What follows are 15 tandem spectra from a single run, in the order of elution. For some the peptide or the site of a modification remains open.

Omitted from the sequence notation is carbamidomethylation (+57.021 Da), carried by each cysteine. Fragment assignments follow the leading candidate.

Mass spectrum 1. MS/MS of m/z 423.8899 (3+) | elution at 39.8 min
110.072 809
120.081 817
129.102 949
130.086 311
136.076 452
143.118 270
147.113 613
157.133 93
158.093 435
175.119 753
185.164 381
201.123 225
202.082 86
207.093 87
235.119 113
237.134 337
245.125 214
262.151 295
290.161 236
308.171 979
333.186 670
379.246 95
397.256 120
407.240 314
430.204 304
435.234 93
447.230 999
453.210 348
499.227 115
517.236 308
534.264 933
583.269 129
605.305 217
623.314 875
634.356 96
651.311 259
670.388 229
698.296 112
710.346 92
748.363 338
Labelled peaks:
mz,ion
175.119,y1 +R
262.151,y2 +S
333.186,y3 +A
447.230,y4 +N
534.264,y5 +S
308.171,b3 +GLH
407.240,b4 +V
623.314,b6 +TD
158.093,y1-17
245.125,y2-17
430.204,y4-17
517.236,y5-17
290.161,b3-18
605.305,b6-18
143.118,a2
379.246,a4
201.123,int VT
202.082,int SN
237.134,int HV
453.210,int HVTD
110.072,imm(H)
Candidate sequences: {"GLHVTDISNASR": 0.99}
Mods: none | Theoretical neutral mass: 1268.6473 Da | Intensity explained: 64% | Measured neutral mass: 1268.648 Da

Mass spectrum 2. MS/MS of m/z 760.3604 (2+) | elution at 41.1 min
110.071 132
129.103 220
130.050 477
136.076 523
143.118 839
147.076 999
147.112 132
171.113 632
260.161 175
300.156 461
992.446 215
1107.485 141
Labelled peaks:
mz,ion
147.112,y1 +K
992.446,y8
1107.485,y9 +D
300.156,b3 +EAV
129.103,y1-18
Candidate sequences: {"EAVLDFFESMGFK": 0.90}
Mods: none | Theoretical neutral mass: 1518.7065 Da | Intensity explained: 24% | Measured neutral mass: 1518.706 Da

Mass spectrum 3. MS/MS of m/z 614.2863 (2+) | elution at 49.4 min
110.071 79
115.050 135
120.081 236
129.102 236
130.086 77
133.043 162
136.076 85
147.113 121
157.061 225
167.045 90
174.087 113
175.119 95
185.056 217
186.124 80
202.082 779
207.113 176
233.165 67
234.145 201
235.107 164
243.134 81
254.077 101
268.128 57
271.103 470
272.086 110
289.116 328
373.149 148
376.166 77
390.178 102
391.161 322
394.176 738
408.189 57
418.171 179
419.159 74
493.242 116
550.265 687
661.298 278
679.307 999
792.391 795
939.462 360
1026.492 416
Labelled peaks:
mz,ion
147.113,y1 +K
234.145,y2 +S
394.176,y3 +C
493.242,y4 +V
550.265,y5 +G
679.307,y6 +E
792.391,y7 +I
939.462,y8 +F
1026.492,y9 +S
202.082,b2 +SN
289.116,b3 +S
129.102,y1-18
130.086,y1-17
376.166,y3-18
661.298,y6-18
185.056,b2-17
271.103,b3-18
272.086,b3-17
418.171,b4-18
419.159,b4-17
174.087,a2
207.113,int SF-28
235.107,int SF
243.134,int IE
120.081,imm(F)
133.043,imm(C(cam))
Candidate sequences: {"SNSFIEGVCSK": 0.99}
Mods: only the fixed ones | Theoretical neutral mass: 1226.5601 Da | Intensity explained: 83% | Measured neutral mass: 1226.558 Da

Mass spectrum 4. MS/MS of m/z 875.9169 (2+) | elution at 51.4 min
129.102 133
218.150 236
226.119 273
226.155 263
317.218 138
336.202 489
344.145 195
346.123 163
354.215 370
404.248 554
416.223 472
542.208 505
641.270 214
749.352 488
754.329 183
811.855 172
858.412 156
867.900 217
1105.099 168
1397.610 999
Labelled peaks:
mz,ion
416.223,y4
749.352,y7 +GFE
1397.610,y12
811.855,y14(2+) +PQ
226.155,b2 +KP
354.215,b3 +Q
754.329,y13-18(2+)
336.202,b3-18
226.119,int PQ
Candidate sequences: {"KPQPICYDGFEPSGR": 0.90}
Mods: only the fixed ones | Theoretical neutral mass: 1749.8145 Da | Intensity explained: 58% | Measured neutral mass: 1749.819 Da

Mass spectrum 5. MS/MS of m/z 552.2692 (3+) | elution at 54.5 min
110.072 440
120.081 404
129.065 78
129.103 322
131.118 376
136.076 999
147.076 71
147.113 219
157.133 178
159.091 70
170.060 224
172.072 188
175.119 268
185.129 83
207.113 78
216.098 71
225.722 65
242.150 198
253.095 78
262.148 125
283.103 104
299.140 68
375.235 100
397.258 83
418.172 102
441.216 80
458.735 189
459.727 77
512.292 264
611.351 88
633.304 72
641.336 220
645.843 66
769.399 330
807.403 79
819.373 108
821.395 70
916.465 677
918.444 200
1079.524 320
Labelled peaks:
mz,ion
175.119,y1 +R
262.148,y2 +S
375.235,y3 +L
512.292,y4 +H
641.336,y5 +E
769.399,y6 +Q
916.465,y7 +F
458.735,y7(2+)
1079.524,y8 +Y
242.150,b2 +LQ
172.072,int GN
110.072,imm(H)
120.081,imm(F)
136.076,imm(Y)
Candidate sequences: {"LQGNYYFQEHLSR": 0.99}
Mods: none | Theoretical neutral mass: 1653.7900 Da | Intensity explained: 60% | Measured neutral mass: 1653.786 Da

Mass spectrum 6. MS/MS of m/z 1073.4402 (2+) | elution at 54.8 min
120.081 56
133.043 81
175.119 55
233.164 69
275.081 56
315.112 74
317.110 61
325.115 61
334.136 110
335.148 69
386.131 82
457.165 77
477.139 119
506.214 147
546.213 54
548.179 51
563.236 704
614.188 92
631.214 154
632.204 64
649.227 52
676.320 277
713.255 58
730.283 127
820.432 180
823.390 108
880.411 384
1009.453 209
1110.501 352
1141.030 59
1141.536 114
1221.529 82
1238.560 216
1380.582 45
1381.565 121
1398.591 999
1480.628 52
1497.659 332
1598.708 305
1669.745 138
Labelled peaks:
mz,ion
175.119,y1 +R
335.148,y2 +C
506.214,y4 +GN
563.236,y5 +G
676.320,y6 +I
823.390,y7 +F
880.411,y8 +G
1009.453,y9 +E
1110.501,y10 +T
1238.560,y11 +Q
1398.591,y12 +C
1497.659,y13 +V
1598.708,y14 +T
1669.745,y15 +A
317.110,b3 +DSN
477.139,b4 +C
548.179,b5 +A
649.227,b6 +T
546.213,y5-17
1221.529,y11-17
1380.582,y12-18
1381.565,y12-17
1480.628,y13-17
631.214,b6-18
632.204,b6-17
730.283,b7-18
275.081,int NC
120.081,imm(F)
133.043,imm(C(cam))
Candidate sequences: {"DSNCATVCQTEGFIGGNCR": 0.99}
Mods: only the fixed ones | Theoretical neutral mass: 2144.8674 Da | Intensity explained: 85% | Measured neutral mass: 2144.866 Da

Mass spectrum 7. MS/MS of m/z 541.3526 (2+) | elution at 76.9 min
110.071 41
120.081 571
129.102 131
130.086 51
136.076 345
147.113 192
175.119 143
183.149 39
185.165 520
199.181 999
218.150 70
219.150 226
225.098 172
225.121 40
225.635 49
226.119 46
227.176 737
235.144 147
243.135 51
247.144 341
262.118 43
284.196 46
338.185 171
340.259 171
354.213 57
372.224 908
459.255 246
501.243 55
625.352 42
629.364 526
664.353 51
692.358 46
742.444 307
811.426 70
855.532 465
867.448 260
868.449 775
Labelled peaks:
mz,ion
147.113,y1 +K
218.150,y2 +A
372.224,y4 +PG
459.255,y5 +S
629.364,y7 +GL
742.444,y8 +L
855.532,y9 +L
227.176,b2 +II
340.259,b3 +L
129.102,y1-18
130.086,y1-17
354.213,y4-18
199.181,a2
226.119,int PGA
284.196,int LLG
Candidate sequences: {"IILLGLSPGAK": 0.99}
Mods: none | Theoretical neutral mass: 1080.6907 Da | Intensity explained: 54% | Measured neutral mass: 1080.691 Da

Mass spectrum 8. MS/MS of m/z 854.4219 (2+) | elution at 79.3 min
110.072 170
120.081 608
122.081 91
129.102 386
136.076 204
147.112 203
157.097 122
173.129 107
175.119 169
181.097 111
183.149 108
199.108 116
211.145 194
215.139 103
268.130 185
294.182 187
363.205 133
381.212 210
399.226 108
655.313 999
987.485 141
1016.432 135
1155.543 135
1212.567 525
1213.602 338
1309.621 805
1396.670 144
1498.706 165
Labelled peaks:
mz,ion
147.112,y1 +K
294.182,y2 +F
1212.567,y10
1309.621,y11 +P
655.313,y11(2+)
211.145,b2 +LP
399.226,b4 +TS
129.102,y1-18
381.212,b4-18
183.149,a2
181.097,int PT-18
199.108,int PT
120.081,imm(F)
Candidate sequences: {"LPTSPPETMTVEMFK": 0.90}
Mods: none | Theoretical neutral mass: 1706.8259 Da | Intensity explained: 66% | Measured neutral mass: 1706.829 Da

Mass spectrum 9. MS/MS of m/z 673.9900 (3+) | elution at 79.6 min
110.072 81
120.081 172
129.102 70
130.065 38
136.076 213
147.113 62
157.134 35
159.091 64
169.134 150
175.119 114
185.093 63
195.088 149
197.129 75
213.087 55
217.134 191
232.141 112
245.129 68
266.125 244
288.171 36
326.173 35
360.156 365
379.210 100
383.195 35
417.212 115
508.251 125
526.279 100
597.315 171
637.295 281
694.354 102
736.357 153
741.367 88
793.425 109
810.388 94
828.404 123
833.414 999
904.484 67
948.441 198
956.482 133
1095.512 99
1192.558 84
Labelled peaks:
mz,ion
175.119,y1 +R
232.141,y2 +G
508.251,y4 +FE
637.295,y5 +E
736.357,y6 +V
833.414,y7 +P
417.212,y7(2+)
948.441,y8 +D
1095.512,y9 +F
1192.558,y10 +P
195.088,b2 +GH
266.125,b3 +A
379.210,b4 +I
526.279,b5 +F
597.315,b6 +A
741.367,b8 +SG
828.404,b9 +S
810.388,b9-18
169.134,int PV-28
185.093,int SP
197.129,int PV
213.087,int DP
217.134,int PF-28
245.129,int PF
326.173,int PVE
360.156,int PFD
110.072,imm(H)
120.081,imm(F)
Candidate sequences: {"GHAIFASGSPFDPVEFEGR": 0.99}
Mods: none | Theoretical neutral mass: 2018.9486 Da | Intensity explained: 83% | Measured neutral mass: 2018.948 Da

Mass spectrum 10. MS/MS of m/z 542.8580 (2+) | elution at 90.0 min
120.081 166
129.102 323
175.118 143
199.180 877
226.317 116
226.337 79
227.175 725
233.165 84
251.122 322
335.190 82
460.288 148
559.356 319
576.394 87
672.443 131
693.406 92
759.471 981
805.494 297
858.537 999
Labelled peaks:
mz,ion
175.118,y1 +R
460.288,y4 +TAL
559.356,y5 +V
672.443,y6 +L
759.471,y7 +S
858.537,y8 +V
227.175,b2 +LL
199.180,a2
Candidate sequences: {"LLVSLVTALR": 0.99}
Mods: none | Theoretical neutral mass: 1083.7016 Da | Intensity explained: 72% | Measured neutral mass: 1083.701 Da

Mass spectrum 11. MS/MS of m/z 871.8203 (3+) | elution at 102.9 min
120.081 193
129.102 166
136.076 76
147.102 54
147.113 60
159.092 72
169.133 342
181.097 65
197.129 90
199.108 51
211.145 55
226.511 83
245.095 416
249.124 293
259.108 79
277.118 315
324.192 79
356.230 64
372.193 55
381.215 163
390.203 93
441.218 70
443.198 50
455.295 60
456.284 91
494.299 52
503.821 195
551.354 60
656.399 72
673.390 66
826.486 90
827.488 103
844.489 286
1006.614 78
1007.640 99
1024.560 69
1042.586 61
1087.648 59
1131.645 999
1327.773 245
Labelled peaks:
mz,ion
147.113,y1 +K
673.390,y6
1131.645,y10
1327.773,y12 +PV
277.118,b2 +EF
390.203,b3 +L
844.489,b7
1042.586,b9 +PT
129.102,y1-18
259.108,b2-18
372.193,b3-18
826.486,b7-18
249.124,a2
169.133,int VP-28
181.097,int PT-18
197.129,int VP
199.108,int PT
245.095,int PM[Oxidation]
356.230,int LNK
441.218,int PM[Oxidation]PV
443.198,int PTPM[Oxidation]
455.295,int LNKV
120.081,imm(F)
Candidate sequences: {"EFLLNKVPTPM[Oxidation]PVPTIFNLDAIK": 0.90}
Mods: oxidation on M11 | Theoretical neutral mass: 2612.4288 Da | Intensity explained: 74% | Measured neutral mass: 2612.439 Da

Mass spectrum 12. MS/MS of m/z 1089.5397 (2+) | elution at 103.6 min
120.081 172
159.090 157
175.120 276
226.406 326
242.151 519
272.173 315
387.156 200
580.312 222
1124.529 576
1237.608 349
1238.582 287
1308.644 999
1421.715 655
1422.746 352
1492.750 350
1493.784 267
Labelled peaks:
mz,ion
175.120,y1 +R
580.312,y4 +IYE
1124.529,y9
1237.608,y10 +L
1308.644,y11 +A
1421.715,y12 +I
1492.750,y13 +A
242.151,b2 +LQ
159.090,imm(W)
Candidate sequences: {"LQEEWAIALNSVEDIYER": 0.90}
Mods: none | Theoretical neutral mass: 2177.0641 Da | Intensity explained: 68% | Measured neutral mass: 2177.065 Da

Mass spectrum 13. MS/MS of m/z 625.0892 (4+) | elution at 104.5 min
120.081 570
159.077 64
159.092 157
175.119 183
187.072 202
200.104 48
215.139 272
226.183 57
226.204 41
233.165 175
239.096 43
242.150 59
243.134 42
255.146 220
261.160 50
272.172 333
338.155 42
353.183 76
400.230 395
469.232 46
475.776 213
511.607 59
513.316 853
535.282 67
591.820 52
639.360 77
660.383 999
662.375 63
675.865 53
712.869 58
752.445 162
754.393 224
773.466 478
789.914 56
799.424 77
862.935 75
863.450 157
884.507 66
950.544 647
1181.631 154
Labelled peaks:
mz,ion
175.119,y1 +R
272.172,y2 +P
400.230,y3 +Q
513.316,y4 +L
660.383,y5 +F
773.466,y6 +L
243.134,b2 +EL
1181.631,b10
712.869,b12(2+) +WG
862.935,b15(2+) +TAQ
255.146,y2-17
884.507,y7-17
353.183,b3-18
469.232,b8-18(2+)
754.393,b13-18(2+)
789.914,b14-18(2+)
215.139,a2
159.077,int GT
200.104,int AQ
233.165,int LF-28
242.150,int LQ
261.160,int LF
120.081,imm(F)
159.092,imm(W)
Candidate sequences: {"ELQGDKFHLLWGTAQLFLQPR": 0.90}
Mods: none | Theoretical neutral mass: 2496.3278 Da | Intensity explained: 74% | Measured neutral mass: 2496.328 Da

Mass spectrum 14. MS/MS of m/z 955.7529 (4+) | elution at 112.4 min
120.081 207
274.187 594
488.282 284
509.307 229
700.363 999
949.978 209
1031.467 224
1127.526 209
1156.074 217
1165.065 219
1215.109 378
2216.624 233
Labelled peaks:
mz,ion
274.187,y2 +VR
488.282,y4 +VD
700.363,y6 +PD
1031.467,y9 +SED
949.978,y16(2+)
1165.065,y20(2+)
1127.526,y10-17
1156.074,y20-18(2+)
509.307,b5-18
Candidate sequences: {"VLQSVIPIVEQSVVESTIRPCLVELSEDPDVDVR": 0.60, "something unlisted": 0.40}
Measured neutral mass: 3818.982 Da

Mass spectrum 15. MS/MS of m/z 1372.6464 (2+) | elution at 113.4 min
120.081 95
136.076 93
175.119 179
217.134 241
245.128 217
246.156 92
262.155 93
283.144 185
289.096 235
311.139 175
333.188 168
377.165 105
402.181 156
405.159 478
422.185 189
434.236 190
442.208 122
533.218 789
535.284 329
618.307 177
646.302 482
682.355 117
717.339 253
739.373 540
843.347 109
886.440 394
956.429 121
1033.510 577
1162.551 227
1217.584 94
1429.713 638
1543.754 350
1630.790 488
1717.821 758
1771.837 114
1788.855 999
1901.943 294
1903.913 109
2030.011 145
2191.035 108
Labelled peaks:
mz,ion
175.119,y1 +R
246.156,y2 +A
333.188,y3 +S
434.236,y4 +T
535.284,y5 +T
682.355,y6 +F
739.373,y7 +G
886.440,y8 +F
1033.510,y9 +F
1162.551,y10 +E
1429.713,y13 +GPL
1543.754,y14 +N
1630.790,y15 +S
1717.821,y16 +S
1788.855,y17 +A
1901.943,y18 +I
2030.011,y19 +Q
1217.584,y22(2+) +PFC
311.139,b2 +YF
843.347,b6
956.429,b7 +I
1771.837,y17-17
283.144,a2
217.134,int FP-28
245.128,int FP
289.096,int CQ
402.181,int CQI
405.159,int PFC
533.218,int PFCQ
646.302,int PFCQI
717.339,int PFCQIA
120.081,imm(F)
136.076,imm(Y)
Candidate sequences: {"YFPFCQIASSNGPLEFFGFTTSAR": 0.99}
Mods: only the fixed ones | Theoretical neutral mass: 2743.2741 Da | Intensity explained: 92% | Measured neutral mass: 2743.278 Da

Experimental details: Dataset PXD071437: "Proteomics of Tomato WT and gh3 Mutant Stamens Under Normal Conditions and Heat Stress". Source species: Solanum lycopersicum. Conditions of this sample: strain: Micro-Tom; material: stamens from 10 mm floral buds. Protease for the digest: trypsin. Acquisition instrument: Q Exactive.